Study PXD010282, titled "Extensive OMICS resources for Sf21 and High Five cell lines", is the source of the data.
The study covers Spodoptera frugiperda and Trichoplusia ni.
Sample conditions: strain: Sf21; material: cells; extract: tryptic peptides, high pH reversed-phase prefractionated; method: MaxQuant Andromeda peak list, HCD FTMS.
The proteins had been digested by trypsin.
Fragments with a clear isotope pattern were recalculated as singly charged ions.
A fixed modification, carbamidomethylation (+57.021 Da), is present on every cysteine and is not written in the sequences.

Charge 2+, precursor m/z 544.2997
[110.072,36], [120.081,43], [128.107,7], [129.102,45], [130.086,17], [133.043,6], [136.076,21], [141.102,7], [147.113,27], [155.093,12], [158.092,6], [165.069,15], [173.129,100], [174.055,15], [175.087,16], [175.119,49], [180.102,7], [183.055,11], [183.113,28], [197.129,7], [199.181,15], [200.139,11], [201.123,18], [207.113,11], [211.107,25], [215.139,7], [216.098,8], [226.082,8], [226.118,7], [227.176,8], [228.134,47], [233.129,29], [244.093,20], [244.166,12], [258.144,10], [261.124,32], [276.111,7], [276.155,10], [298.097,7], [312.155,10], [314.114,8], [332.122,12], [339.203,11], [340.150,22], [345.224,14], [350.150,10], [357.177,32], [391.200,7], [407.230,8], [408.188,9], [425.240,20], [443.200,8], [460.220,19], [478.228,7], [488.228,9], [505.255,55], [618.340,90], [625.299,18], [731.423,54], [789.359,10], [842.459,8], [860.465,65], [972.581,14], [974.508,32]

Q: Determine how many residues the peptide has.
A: It has 9 residues.

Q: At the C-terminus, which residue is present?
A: R (arginine).

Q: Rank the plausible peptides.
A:
#1 LNELLCAVR (confidence 99%)

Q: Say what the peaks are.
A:
  618.340 y5
  860.465 y7
  505.255 y4
  731.423 y6
  175.119 y1
  228.134 b2
  357.177 b3
  974.508 y8
  211.107 b2-NH3
  340.150 b3-NH3
  345.224 y3
  200.139 a2
  488.228 y4-NH3
  842.459 y7-H2O
  158.092 y1-NH3
  133.043 imm. C(cam)

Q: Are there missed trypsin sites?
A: No site was missed.

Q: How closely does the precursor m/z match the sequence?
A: The error is -0.7 ppm relative to the theoretical m/z of 544.3001.

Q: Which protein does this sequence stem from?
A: SFRICE_001621 (SFRICE_001621, A0A2H1VK63, Spodoptera frugiperda), residues 501 to 509; it is shared, with other genes numbering 2.

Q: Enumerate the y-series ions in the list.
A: y1, y3, y4, y5, y6, y7 and y8.